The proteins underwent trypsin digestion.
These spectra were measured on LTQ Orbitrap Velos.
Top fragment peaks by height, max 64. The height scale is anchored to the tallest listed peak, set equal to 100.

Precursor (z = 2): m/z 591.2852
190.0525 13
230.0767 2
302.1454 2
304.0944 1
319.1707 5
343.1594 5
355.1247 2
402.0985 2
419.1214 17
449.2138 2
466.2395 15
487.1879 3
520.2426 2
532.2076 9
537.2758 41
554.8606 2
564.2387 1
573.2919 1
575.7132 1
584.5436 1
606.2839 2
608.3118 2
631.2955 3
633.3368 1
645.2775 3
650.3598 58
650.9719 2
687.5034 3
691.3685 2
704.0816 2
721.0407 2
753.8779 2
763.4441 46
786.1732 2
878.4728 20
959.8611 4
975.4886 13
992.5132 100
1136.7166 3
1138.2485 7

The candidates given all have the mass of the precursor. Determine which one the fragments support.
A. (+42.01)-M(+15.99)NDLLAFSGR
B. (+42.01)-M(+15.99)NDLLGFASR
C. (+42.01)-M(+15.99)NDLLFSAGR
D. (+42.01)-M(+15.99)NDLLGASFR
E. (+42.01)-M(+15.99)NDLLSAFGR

The answer is A. In terms of matched b and y ions, the counts are 11 for A, 9 for B, 9 for C, 9 for D and 9 for E.

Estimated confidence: high, 99%
Peak annotations: 992.5132 is y9 | 650.3598 is y6 | 763.4441 is y7 | 537.2758 is y5 | 878.4728 is y8 | 419.1214 is b3 | 466.2395 is y4 | 190.0525 is b1 | 975.4886 is y9-NH3 | 532.2076 is b4 | 319.1707 is y3 | 343.1594 is NDL internal | 355.1247 is b3-CH4SO | 302.1454 is y3-NH3 | 402.0985 is b3-NH3 | 230.0767 is ND internal | 449.2138 is y4-NH3 | 633.3368 is y6-NH3 | 304.0944 is b2